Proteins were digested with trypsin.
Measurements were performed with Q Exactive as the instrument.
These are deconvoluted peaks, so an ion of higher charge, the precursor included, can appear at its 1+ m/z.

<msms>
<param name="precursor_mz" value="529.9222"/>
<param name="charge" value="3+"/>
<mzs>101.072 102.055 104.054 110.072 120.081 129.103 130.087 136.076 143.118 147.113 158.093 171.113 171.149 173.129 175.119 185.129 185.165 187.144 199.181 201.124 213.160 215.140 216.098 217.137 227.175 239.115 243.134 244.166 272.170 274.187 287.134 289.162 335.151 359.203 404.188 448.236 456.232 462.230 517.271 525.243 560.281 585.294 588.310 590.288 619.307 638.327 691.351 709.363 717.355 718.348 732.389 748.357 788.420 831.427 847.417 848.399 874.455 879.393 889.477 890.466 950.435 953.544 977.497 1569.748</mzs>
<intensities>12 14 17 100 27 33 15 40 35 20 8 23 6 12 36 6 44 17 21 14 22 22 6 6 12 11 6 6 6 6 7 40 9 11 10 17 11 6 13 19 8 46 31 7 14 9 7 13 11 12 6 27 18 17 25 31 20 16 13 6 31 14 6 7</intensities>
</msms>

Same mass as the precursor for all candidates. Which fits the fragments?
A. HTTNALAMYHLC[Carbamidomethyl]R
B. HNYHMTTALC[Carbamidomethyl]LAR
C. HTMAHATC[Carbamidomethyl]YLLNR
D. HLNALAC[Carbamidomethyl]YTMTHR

Select A (HTTNALAMYHLC[Carbamidomethyl]R). A count of matched b and y ions gives 11 for A, 1 for B, 3 for C and 1 for D.

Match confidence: almost certain
Peaks accounted for: 104.054 is immonium M, 110.072 is immonium H, 136.076 is immonium Y, 158.093 is y1-17, 175.119 is y1, 239.115 is b2, 287.134 is TNA internal, 335.151 is y2, 448.236 is y3, 525.243 is b5, 585.294 is y4, 638.327 is b6, 691.351 is b7-18, 709.363 is b7, 748.357 is y5, 879.393 is y6, 950.435 is y7